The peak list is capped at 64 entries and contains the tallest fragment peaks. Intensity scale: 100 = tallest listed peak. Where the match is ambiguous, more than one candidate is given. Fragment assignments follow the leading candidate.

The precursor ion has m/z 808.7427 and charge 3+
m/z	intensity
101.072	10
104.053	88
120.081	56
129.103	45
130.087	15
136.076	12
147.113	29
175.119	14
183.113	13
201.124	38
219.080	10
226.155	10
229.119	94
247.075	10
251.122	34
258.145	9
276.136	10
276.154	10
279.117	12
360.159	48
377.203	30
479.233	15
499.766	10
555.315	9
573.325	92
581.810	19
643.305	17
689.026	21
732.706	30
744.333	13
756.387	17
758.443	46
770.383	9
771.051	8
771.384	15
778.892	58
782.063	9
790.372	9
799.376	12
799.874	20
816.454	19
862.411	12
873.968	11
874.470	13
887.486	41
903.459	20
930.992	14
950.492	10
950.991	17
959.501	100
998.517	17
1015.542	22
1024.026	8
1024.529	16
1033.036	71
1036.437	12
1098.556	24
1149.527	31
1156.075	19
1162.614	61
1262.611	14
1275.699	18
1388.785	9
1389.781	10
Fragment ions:
147.113	y1 +K
276.154	y2 +E
377.203	y3 +T
573.325	y5 +PV
758.443	y7 +GK
887.486	y8 +E
1015.542	y9 +Q
1162.614	y10 +F
581.810	y10++
1275.699	y11 +I
1388.785	y12 +L
816.454	y14++ +DK
873.968	y15++ +D
930.992	y16++ +N
959.501	y17++ +G
1033.036	y18++ +F
689.026	y18+++
1098.556	y19++ +M
732.706	y19+++
1156.075	y20++ +D
771.051	y20+++
229.119	b2 +LD
360.159	b3 +M
1036.437	b9
1149.527	b10 +L
1262.611	b11 +I
862.411	b15++
129.103	y1-H2O
130.087	y1-NH3
258.145	y2-H2O
555.315	y5-H2O
998.517	y9-NH3
499.766	y9-NH3++
950.492	y17-H2O++
950.991	y17-NH3++
1024.026	y18-H2O++
201.124	a2
219.080	int(DM-CO)
226.155	int(KP)
247.075	int(DM)
251.122	int(MF-CO)
276.136	int(FQ)
279.117	int(MF)
101.072	immonium Q
104.053	immonium M
120.081	immonium F
771.384	y20+++ isotope
874.470	y15++ isotope
1024.529	y18-H2O++ isotope
1389.781	y12 isotope
Sequences that fit:
#1 LDMFGNDDKLIFQEGKPVTEK, 99%
Elemental formula: C108H170N26O35S
Theoretical neutral mass: 2423.2043 Da
Precursor error: +0.8 ppm
Cleavages seen: 18 of 20
Protein's organism: Homo sapiens
Measured neutral mass: 2423.206 Da

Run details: The biological material was derived from Homo sapiens. Conditions of this sample: material: kidney tissue; method: LC-MS/MS, Q Exactive HF. The peptides result from digestion with trypsin. Precursor fragmentation: HCD.